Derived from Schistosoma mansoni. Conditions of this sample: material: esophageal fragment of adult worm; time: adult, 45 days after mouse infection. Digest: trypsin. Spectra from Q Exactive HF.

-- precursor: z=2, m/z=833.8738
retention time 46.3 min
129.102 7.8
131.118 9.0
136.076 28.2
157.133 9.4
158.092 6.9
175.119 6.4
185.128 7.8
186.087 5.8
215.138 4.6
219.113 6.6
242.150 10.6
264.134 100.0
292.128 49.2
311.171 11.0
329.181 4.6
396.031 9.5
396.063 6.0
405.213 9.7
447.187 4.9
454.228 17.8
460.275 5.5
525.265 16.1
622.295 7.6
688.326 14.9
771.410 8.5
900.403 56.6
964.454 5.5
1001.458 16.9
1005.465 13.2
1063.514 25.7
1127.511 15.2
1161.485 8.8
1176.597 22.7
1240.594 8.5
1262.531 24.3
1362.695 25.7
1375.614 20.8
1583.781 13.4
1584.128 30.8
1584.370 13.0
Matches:
  (cam)-AYLTC(cam)TPDYAYGSK (65%)
Measured neutral mass: 1665.733 Da
Peak identities: y(4) = 454.228; y(5) +A = 525.265; y(6) +Y = 688.326; y(8) +PD = 900.403; y(9) +T = 1001.458; y(10) +C(cam) = 1161.485; y(11) +T = 1262.531; y(12) +L = 1375.614; b(2) +(cam)-AY = 292.128; b(3) +L = 405.213; y(1)-H2O = 129.102; a(2) = 264.134; LT internal = 215.138; PDYA internal = 447.187; imm Y = 136.076